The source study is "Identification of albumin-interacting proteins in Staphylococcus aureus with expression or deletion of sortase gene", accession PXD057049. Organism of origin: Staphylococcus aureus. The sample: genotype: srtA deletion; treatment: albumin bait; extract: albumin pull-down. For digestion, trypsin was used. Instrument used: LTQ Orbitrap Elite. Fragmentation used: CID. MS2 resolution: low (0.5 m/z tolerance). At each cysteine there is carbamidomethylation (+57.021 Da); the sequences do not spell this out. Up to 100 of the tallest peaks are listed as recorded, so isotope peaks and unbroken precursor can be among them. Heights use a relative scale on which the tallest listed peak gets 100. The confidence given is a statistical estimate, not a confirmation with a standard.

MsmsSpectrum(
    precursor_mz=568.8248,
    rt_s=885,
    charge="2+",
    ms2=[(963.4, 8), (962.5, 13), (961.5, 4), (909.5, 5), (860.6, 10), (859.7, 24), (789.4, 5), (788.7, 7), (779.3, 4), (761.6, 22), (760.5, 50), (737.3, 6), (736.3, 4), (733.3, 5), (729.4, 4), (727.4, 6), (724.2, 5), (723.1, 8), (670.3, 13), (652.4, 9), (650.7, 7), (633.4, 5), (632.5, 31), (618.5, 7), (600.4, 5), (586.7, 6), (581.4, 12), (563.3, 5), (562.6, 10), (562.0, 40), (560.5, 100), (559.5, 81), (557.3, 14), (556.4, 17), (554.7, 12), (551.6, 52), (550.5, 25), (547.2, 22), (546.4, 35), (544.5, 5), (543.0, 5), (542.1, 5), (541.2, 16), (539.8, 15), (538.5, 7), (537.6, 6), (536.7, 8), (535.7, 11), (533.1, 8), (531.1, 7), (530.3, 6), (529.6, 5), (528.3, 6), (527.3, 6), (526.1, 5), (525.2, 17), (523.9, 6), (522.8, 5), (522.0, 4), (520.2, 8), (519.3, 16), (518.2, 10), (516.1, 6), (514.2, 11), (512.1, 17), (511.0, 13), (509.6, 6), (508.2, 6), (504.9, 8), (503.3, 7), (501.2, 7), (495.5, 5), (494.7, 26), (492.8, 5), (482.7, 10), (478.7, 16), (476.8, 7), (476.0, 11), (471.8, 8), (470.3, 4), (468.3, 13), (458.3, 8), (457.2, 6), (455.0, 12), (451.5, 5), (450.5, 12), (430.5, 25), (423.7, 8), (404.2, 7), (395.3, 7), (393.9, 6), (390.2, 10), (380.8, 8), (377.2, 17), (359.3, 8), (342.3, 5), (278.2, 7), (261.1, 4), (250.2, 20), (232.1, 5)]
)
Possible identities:
#1 NYVKLESKR | very high, 99%
PTMs: none
Precursor mass error: +0.1 ppm
Explained intensity: 31%
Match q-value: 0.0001
Measured neutral mass: 1135.635 Da
Fragment assignments: 250.2 -> a2; 261.1 -> b2-NH3; 278.2 -> b2; 359.3 -> b3-H2O; 377.2 -> b3; 380.8 -> y6^2+; 390.2 -> y3; 430.5 -> y7^2+; 512.1 -> y8^2+; 519.3 -> y4; 559.5 -> prec-H2O^2+; 600.4 -> b5-H2O; 618.5 -> b5; 632.5 -> y5; 633.4 -> y5 isotope; 729.4 -> b6-H2O; 760.5 -> y6; 761.6 -> y6 isotope; 859.7 -> y7; 860.6 -> y7 isotope; 962.5 -> b8; 963.4 -> b8 isotope